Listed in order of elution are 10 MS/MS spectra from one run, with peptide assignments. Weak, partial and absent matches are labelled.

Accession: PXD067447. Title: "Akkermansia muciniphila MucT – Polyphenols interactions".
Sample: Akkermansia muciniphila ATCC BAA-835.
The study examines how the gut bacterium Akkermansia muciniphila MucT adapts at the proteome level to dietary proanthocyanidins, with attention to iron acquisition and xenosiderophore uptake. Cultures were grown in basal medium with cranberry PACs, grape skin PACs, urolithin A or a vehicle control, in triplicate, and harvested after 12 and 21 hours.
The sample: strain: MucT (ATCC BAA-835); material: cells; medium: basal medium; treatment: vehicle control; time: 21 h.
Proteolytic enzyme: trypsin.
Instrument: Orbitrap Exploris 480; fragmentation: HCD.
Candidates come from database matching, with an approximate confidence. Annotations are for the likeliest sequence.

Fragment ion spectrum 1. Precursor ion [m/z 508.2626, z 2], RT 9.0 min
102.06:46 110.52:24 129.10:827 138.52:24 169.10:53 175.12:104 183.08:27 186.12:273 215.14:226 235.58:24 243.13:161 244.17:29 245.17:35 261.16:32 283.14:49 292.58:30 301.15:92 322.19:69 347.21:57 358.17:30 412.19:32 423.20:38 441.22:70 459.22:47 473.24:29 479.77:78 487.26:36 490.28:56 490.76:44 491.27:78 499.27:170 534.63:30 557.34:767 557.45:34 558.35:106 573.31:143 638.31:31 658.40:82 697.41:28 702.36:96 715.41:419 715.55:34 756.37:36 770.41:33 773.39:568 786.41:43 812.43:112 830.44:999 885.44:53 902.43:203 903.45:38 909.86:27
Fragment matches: [(175.12, "y1"), (573.31, "y5"), (702.36, "y6"), (773.39, "y7"), (902.43, "y8"), (243.13, "b2"), (756.37, "y7-NH3"), (215.14, "a2"), (102.06, "immonium E")]
ID: IEAENGQVR (confidence 99%)
Mods: none
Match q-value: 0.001
Protein's organism: Akkermansia muciniphila
Order not fixed by the main ion series: N5-V8
Probable second peptide in the scan: GKDGTPLTAR, 2+, precursor 508.28. Ions: b2 186.12, b3 301.15, y3 347.21, b4 358.17, b5 459.22, y5 557.34, y7 715.41, b8 770.41, y8 830.44

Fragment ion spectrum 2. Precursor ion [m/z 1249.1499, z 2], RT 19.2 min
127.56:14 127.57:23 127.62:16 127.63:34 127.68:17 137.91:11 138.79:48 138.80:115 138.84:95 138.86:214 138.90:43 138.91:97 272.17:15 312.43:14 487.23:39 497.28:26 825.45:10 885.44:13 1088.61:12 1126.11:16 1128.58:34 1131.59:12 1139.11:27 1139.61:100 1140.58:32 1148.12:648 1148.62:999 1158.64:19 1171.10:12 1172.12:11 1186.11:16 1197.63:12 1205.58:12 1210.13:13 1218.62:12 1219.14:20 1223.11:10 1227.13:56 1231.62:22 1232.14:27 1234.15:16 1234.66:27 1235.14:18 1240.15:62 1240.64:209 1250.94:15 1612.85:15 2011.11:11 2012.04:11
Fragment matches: [(272.17, "y2"), (497.28, "y4"), (825.45, "y8"), (1158.64, "y11"), (1612.85, "y17"), (2011.11, "y21"), (1148.12, "y23++"), (487.23, "b4"), (885.44, "b8"), (1140.58, "b11"), (1139.11, "y23-H2O++"), (1139.61, "y23-NH3++"), (1240.15, "prec-H2O++"), (1240.64, "prec-NH3++"), (1148.62, "y23++ isotope")]
ID: SDQRPLSTPGTGAAPVHAGSLPQPR (confidence 90%)
Mods: none
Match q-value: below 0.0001
Protein's organism: Akkermansia muciniphila
Order not fixed by the main ion series: S1-D2, Q3-R4, P5-T8, P9-T11, G12-A14, P15-H17, A18-L21, P22-Q23, P24-R25

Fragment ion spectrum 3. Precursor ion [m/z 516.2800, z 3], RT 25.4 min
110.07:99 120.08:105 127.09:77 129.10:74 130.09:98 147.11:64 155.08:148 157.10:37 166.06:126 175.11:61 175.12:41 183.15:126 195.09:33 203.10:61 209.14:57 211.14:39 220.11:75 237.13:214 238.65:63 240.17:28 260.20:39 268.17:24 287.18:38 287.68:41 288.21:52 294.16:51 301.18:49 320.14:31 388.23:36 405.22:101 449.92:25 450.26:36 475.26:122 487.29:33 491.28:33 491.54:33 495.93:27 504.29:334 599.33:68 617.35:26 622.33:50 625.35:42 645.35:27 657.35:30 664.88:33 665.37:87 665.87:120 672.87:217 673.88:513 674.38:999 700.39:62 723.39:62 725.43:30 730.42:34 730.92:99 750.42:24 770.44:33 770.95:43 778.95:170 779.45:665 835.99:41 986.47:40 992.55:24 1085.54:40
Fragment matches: [(147.11, "y1"), (260.20, "y2"), (700.39, "y6"), (599.33, "y10++"), (672.87, "y11++"), (723.39, "y12++"), (203.10, "b2"), (129.10, "y1-H2O"), (130.09, "y1-NH3"), (175.11, "a2"), (120.08, "immonium F")]
ID: TTFNRINPDEVLK (confidence 90%)
Mods: none
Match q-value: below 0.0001
Protein's organism: Akkermansia muciniphila
Order not fixed by the main ion series: N4-N7, P8-V11
Probable second peptide in the scan: VHGPIPLPTRIEKFSVNR, 4+, precursor 515.80. Ions: b2 237.13, b3 294.16, y3 388.23, y4 475.26, b5 504.29, y5 622.33, y6 750.42, y8 992.55

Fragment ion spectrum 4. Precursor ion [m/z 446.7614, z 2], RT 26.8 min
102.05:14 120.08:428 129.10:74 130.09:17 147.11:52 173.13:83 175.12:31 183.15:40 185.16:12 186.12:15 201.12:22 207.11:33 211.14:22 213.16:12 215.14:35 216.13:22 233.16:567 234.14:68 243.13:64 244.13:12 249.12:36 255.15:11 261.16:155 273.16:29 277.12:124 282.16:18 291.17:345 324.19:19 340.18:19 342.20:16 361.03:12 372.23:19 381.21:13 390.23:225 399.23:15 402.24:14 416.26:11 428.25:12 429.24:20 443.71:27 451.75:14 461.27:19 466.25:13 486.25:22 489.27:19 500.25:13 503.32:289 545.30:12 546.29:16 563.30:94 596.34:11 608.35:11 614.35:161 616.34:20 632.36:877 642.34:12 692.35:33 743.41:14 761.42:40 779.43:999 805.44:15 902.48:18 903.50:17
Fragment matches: [(147.11, "y1"), (234.14, "y2"), (291.17, "y3"), (390.23, "y4"), (503.32, "y5"), (632.36, "y6"), (779.43, "y7"), (261.16, "b2"), (129.10, "y1-H2O"), (130.09, "y1-NH3"), (216.13, "y2-H2O"), (273.16, "y3-H2O"), (614.35, "y6-H2O"), (761.42, "y7-H2O"), (381.21, "y7-H2O++"), (233.16, "a2"), (185.16, "internal LV-CO"), (213.16, "internal LV"), (215.14, "internal EL-CO"), (243.13, "internal EL"), (244.13, "internal VGS"), (249.12, "internal FE-CO"), (277.12, "internal FE"), (324.19, "internal ELV-H2O"), (342.20, "internal ELV"), (399.23, "internal ELVG"), (102.05, "immonium E"), (120.08, "immonium F")]
ID: IFELVGSK (confidence 99%)
Mods: none
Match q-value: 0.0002
Protein's organism: Akkermansia muciniphila
Order not fixed by the main ion series: none

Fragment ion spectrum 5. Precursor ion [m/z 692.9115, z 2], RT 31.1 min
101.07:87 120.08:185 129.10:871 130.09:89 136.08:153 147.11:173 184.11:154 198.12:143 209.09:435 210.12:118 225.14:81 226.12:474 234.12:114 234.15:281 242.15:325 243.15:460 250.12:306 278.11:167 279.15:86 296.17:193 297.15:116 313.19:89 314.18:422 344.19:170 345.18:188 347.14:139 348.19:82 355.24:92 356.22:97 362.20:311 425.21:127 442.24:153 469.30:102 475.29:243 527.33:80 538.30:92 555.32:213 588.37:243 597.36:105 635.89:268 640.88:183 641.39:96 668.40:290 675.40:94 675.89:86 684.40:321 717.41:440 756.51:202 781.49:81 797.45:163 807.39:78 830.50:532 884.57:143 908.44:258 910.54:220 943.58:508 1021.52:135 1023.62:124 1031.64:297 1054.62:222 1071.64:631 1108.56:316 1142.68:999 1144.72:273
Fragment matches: [(147.11, "y1"), (234.15, "y2"), (362.20, "y3"), (475.29, "y4"), (588.37, "y5"), (717.41, "y6"), (830.50, "y7"), (943.58, "y8"), (1071.64, "y9"), (1142.68, "y10"), (635.89, "y11++"), (243.15, "b2"), (314.18, "b3"), (442.24, "b4"), (555.32, "b5"), (668.40, "b6"), (797.45, "b7"), (910.54, "b8"), (1023.62, "b9"), (129.10, "y1-H2O"), (130.09, "y1-NH3"), (344.19, "y3-H2O"), (345.18, "y3-NH3"), (1054.62, "y9-NH3"), (225.14, "b2-H2O"), (226.12, "b2-NH3"), (296.17, "b3-H2O"), (297.15, "b3-NH3"), (425.21, "b4-NH3"), (538.30, "b5-NH3"), (527.33, "a5"), (684.40, "prec-NH3++"), (313.19, "internal AQL"), (469.30, "internal LIEL"), (101.07, "immonium Q")]
ID: NKAQLIELIQSK (confidence 99%)
Mods: none
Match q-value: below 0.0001
Protein's organism: Akkermansia muciniphila
Order not fixed by the main ion series: none
Probable second peptide in the scan: IQIFQGIVIAKR, 2+, precursor 693.44. Ions: b2 242.15, b3 355.24, y7 756.51, y8 884.57, y9 1031.64, y10 1144.72

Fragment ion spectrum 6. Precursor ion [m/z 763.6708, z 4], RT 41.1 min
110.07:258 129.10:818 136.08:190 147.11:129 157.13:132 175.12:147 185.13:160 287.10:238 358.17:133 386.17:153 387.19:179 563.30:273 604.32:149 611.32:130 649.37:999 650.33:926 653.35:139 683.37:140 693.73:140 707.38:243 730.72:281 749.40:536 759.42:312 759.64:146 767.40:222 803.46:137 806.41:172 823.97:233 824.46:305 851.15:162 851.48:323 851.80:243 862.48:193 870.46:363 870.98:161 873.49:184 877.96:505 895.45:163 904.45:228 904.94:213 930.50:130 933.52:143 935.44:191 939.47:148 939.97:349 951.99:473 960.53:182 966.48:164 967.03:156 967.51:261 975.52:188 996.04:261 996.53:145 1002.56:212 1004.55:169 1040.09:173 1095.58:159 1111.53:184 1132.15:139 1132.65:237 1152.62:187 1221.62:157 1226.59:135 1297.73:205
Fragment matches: [(175.12, "y1"), (563.30, "y5"), (650.33, "y6"), (749.40, "y7"), (862.48, "y8"), (933.52, "y9"), (1004.55, "y10"), (1297.73, "y13"), (649.37, "y13++"), (967.03, "y19++"), (1002.56, "y20++"), (806.41, "b7"), (935.44, "b8"), (877.96, "b16++"), (683.37, "b19+++"), (1095.58, "b21++"), (730.72, "b21+++"), (157.13, "internal LA-CO"), (185.13, "internal LA"), (110.07, "immonium H"), (136.08, "immonium Y")]
ID: KDSIYAQELAAEKGIHPPVAALVSSIMGR (confidence 90%)
Mods: none
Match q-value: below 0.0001
Protein's organism: Akkermansia muciniphila
Order not fixed by the main ion series: K1-Q7, A11-H16, P17-V19, S25-G28

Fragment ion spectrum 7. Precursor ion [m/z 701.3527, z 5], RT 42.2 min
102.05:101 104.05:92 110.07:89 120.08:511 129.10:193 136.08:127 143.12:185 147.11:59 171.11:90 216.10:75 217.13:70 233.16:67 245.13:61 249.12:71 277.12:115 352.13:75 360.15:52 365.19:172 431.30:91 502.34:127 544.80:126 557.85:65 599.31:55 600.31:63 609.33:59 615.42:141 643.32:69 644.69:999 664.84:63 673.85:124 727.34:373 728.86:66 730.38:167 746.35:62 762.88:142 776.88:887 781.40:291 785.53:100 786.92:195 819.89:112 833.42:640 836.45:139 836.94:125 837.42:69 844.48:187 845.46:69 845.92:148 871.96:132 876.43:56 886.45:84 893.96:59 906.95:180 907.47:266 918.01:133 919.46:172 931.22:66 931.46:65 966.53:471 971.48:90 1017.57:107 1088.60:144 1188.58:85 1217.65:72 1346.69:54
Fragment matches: [(147.11, "y1"), (431.30, "y4"), (502.34, "y5"), (615.42, "y6"), (785.53, "y8"), (1017.57, "y10"), (1088.60, "y11"), (1217.65, "y12"), (609.33, "y12++"), (1346.69, "y13"), (673.85, "y13++"), (781.40, "y15++"), (845.92, "y16++"), (919.46, "y17++"), (365.19, "b4"), (727.34, "b14++"), (776.88, "b15++"), (833.42, "b16++"), (906.95, "b17++"), (971.48, "b18++"), (129.10, "y1-H2O"), (664.84, "y13-H2O++"), (728.86, "y14-H2O++"), (876.43, "prec++++"), (143.12, "internal AV-CO"), (171.11, "internal AV"), (216.10, "internal SQ"), (249.12, "internal FE-CO"), (277.12, "internal FE"), (102.05, "immonium E"), (104.05, "immonium M"), (110.07, "immonium H"), (120.08, "immonium F")]
ID: AGVHPNMMSFRGPAVIFESQEEACEGILAGKVK (confidence 90%)
Mods: none
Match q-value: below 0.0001
Protein's organism: Akkermansia muciniphila
Order not fixed by the main ion series: A1-H4, P5-A14, S19-Q20, C24-E25, G26-I27, G30-V32

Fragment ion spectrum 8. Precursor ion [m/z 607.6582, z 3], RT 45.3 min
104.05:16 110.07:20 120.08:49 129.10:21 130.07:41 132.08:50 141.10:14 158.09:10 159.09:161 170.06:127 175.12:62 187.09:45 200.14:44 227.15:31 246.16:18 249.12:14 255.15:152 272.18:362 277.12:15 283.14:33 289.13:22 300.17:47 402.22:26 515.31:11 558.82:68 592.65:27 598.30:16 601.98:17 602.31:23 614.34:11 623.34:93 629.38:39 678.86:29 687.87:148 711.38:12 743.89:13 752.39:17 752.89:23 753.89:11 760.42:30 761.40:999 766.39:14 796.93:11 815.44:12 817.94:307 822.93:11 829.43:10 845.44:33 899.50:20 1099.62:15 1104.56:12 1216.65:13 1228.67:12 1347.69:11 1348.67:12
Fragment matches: [(175.12, "y1"), (629.38, "y5"), (760.42, "y6"), (515.31, "y8++"), (558.82, "y9++"), (623.34, "y10++"), (687.87, "y11++"), (761.40, "y12++"), (817.94, "y13++"), (300.17, "b2"), (158.09, "y1-NH3"), (289.13, "y2-NH3"), (402.22, "y3-NH3"), (899.50, "y7-NH3"), (1099.62, "y9-NH3"), (614.34, "y10-H2O++"), (678.86, "y11-H2O++"), (752.39, "y12-H2O++"), (752.89, "y12-NH3++"), (272.18, "a2"), (601.98, "prec-NH3+++"), (249.12, "internal FE-CO"), (277.12, "internal FE"), (104.05, "immonium M"), (120.08, "immonium F"), (159.09, "immonium W"), (602.31, "prec-NH3+++ isotope")]
ID: WIFEESLRMPLIMR (confidence 99%)
Mods: none
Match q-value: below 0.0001
Protein's organism: Akkermansia muciniphila
Order not fixed by the main ion series: L7-R8, P10-M13

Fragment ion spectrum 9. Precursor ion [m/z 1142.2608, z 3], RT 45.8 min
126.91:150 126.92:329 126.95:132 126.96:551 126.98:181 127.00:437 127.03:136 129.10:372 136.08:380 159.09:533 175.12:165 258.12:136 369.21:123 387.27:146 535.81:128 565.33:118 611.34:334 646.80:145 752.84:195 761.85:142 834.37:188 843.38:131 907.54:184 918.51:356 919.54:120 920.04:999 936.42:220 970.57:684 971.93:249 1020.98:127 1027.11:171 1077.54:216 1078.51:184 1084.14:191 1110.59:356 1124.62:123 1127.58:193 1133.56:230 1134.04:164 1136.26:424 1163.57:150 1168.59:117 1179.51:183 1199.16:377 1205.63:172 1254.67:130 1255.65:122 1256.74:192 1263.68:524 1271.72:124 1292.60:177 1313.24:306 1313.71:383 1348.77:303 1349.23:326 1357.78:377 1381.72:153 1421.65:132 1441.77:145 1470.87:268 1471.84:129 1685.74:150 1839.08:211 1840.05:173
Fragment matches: [(175.12, "y1"), (611.34, "y12++"), (1110.59, "y22++"), (1205.63, "b10"), (1136.26, "prec-H2O+++"), (136.08, "immonium Y")]
ID: MKQYLALLEDVLSNGAGREDRTGTGTIGVFGR (confidence 60%); alternatively another sequence or form (confidence 40%)

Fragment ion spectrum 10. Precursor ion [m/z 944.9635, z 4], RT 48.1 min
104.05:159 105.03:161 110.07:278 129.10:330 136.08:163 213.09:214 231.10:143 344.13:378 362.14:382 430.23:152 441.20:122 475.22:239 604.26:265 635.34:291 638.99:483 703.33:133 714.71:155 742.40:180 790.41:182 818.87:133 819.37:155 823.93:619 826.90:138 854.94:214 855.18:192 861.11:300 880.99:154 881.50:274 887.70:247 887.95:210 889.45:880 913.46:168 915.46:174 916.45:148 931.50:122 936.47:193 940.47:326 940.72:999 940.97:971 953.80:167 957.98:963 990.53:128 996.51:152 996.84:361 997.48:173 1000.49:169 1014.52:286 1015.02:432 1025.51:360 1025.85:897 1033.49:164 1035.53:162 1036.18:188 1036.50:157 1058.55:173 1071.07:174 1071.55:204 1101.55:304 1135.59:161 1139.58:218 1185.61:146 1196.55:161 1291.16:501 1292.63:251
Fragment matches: [(635.34, "y11++"), (742.40, "y13++"), (823.93, "y14++"), (889.45, "y15++"), (957.98, "y16++"), (638.99, "y16+++"), (1014.52, "y17++"), (1071.07, "y18++"), (1135.59, "y19++"), (790.41, "y20+++"), (1291.16, "y22++"), (861.11, "y22+++"), (915.46, "y23+++"), (953.80, "y24+++"), (996.51, "y25+++"), (1025.51, "y26+++"), (1058.55, "y27+++"), (1101.55, "y28+++"), (231.10, "b2"), (362.14, "b3"), (475.22, "b4"), (604.26, "b5"), (703.33, "b6"), (1033.49, "b9"), (1196.55, "b10"), (818.87, "b14++"), (1000.49, "b17++"), (213.09, "b2-H2O"), (344.13, "b3-H2O"), (940.47, "prec-H2O++++"), (940.72, "prec-NH3++++"), (430.23, "internal VSKD"), (441.20, "internal PDVE"), (104.05, "immonium M"), (110.07, "immonium H"), (136.08, "immonium Y"), (940.97, "prec-NH3++++ isotope"), (996.84, "y25+++ isotope"), (1015.02, "y17++ isotope"), (1025.85, "y26+++ isotope")]
ID: ETMIEVSKDYPDVELLHMYVDNAAMQLVRNPR (confidence 99%)
Mods: none
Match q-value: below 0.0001
Protein's organism: Akkermansia muciniphila
Order not fixed by the main ion series: E1-T2, P11-D12, V20-D21, N22-R32